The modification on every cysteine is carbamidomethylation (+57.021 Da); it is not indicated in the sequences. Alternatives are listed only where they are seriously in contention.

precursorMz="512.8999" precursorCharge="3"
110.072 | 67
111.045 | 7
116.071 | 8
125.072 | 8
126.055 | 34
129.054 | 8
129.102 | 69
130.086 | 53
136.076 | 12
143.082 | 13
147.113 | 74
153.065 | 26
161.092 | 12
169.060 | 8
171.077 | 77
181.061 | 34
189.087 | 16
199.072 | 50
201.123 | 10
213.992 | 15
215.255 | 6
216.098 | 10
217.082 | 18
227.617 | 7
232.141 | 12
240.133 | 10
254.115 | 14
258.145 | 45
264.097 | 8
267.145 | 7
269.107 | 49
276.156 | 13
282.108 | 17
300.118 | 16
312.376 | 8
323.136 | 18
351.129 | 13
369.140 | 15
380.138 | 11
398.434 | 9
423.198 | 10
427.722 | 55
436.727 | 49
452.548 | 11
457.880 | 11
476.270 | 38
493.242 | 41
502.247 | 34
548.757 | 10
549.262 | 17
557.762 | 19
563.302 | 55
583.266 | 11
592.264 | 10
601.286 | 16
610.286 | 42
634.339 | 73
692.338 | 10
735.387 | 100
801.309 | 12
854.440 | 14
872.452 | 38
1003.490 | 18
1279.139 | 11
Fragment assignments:
110.07: H immonium
129.10: y1-H2O
130.09: y1-NH3
147.11: y1
189.09: a2
199.07: b2-H2O
201.12: SL internal
217.08: b2
258.15: y2-H2O
269.11: MH internal
276.16: y2
300.12: b3-H2O
427.72: y8-H2O^2+
436.73: y8^2+
476.27: y4
493.24: y9-H2O^2+
502.25: y9^2+
557.76: y10-H2O^2+
563.30: y5
601.29: y11-H2O^2+
610.29: y11^2+
634.34: y6
735.39: y7
854.44: y8-H2O
872.45: y8
1003.49: y9
Candidates, best first:
- ESTSQ[Deamidated]MHTASSLEK, probability 99%
Mods: deamidation on Q5; Monoisotopic mass: 1535.6774 Da; Error: +0.3 ppm; Backbone bonds with an ion: 10 of 13; Protein match: Tumor necrosis factor ligand superfamily member 6 (FASLG, P48023); Protein positions: 116-129; Organism: Homo sapiens; Residues whose order the peaks leave open: E1-S2, S4-Q5, S11-L12

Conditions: The sample originates from Homo sapiens. The digesting enzyme was trypsin. Fragmentation was done with HCD.